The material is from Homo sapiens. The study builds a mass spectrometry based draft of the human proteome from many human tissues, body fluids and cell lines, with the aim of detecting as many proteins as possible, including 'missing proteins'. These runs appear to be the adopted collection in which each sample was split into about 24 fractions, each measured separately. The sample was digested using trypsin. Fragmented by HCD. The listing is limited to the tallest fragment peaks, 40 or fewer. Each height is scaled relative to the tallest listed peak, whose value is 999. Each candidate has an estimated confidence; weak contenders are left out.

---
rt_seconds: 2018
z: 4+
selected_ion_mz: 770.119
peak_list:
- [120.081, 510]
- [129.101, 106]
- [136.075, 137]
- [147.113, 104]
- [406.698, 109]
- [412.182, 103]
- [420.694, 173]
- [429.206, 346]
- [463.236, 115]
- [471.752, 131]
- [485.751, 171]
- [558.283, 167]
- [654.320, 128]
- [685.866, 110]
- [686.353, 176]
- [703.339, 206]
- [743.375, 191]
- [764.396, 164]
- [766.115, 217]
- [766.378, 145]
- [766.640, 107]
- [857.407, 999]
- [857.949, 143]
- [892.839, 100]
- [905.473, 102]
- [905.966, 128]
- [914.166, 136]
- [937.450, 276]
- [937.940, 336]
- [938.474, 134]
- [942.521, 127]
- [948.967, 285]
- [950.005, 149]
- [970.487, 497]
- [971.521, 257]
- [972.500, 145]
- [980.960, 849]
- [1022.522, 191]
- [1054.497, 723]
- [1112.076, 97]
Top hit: SRWQQGNIFSC(cam)SVM(ox)HEALHNRFTQK
Posterior probability: 0.90
Theoretical neutral mass: 3076.4508 Da | Bonds covered: 9 of 24 | Taxon: Homo sapiens
Matched peaks:
857.407	b7
980.960	y16^2
1054.497	y17^2
120.081	immonium F
970.487	b8
429.206	b7^2
948.967	y16-CH4SO^2
937.450	y15^2
703.339	y17^3
743.375	b6
686.353	b5
420.694	b7-NH3^2
485.751	b8^2
558.283	b4
764.396	y12^2
654.320	y16^3
129.101	y1-H2O
147.113	y1